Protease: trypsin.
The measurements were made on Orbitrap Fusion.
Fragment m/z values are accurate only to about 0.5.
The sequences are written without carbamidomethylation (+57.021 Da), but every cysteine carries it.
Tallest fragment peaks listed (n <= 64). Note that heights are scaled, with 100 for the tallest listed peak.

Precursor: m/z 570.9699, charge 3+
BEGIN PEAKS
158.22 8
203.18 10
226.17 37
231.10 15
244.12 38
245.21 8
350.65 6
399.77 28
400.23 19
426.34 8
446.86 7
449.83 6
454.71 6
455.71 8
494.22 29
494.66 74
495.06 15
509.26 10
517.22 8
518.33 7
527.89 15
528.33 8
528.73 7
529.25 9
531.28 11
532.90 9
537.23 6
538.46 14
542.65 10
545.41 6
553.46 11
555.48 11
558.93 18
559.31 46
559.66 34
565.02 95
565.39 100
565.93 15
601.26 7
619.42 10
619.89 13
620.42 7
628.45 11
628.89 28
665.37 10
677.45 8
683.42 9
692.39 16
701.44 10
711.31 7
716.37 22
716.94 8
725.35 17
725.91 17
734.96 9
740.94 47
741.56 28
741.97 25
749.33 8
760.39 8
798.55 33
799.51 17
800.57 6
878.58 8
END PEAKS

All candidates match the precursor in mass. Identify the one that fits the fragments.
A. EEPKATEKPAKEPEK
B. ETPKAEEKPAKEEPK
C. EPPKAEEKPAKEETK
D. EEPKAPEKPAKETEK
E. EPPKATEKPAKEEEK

Answer: B, ETPKAEEKPAKEEPK. A count of matched b and y ions gives 5 for A, 9 for B, 2 for C, 2 for D and 2 for E.

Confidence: near certain, 99%
Assignments:
a2+	203.18
y2-H2O+	226.17
b2+	231.10
y2+	244.12
y7++	399.77
y13+++	494.66
b5-H2O+	509.26
prec-H2O+++	565.39
y11++	628.45
y6-H2O+ or y12-H2O++	683.42
y12++	692.39
y6+	701.44
y13++	740.94
y7+	798.55
y7+ isotope	799.51